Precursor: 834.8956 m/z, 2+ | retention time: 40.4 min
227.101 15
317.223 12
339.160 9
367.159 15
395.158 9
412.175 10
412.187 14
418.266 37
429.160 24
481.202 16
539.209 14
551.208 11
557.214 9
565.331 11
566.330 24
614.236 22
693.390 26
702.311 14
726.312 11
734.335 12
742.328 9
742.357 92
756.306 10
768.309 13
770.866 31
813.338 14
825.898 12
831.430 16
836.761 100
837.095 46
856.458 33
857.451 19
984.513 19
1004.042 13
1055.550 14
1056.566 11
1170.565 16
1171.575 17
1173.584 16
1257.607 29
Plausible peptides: {"[+57.0215]-AGPESDAQYQFTGIK": "strong, 85%"}
Mods: carbamidomethylation on the N-terminus; Mass error: -1.5 ppm; Matched intensity: 54%; Bond coverage: 11 of 14; Protein: ATP synthase F(0) complex subunit k, mitochondrial (ATP5MK, Q96IX5); Residues: 2-16; Order not shown by the fragments: P3-E4, G13-K15
Fragment ions: 227.10 internal-PE | 317.22 y(3) | 412.19 b(4) | 418.27 y(4) | 429.16 internal-PESD | 481.20 b(5)-H2O | 565.33 y(5) | 614.24 b(6) | 693.39 y(6) | 742.36 y(13)++ | 770.87 y(14)++ | 813.34 b(8) | 825.90 parent-H2O++ | 856.46 y(7) | 984.51 y(8) | 1055.55 y(9) | 1170.57 y(10) | 1171.58 y(10) M+1 | 1257.61 y(11)

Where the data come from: Sample species: Homo sapiens. For digestion, trypsin was used.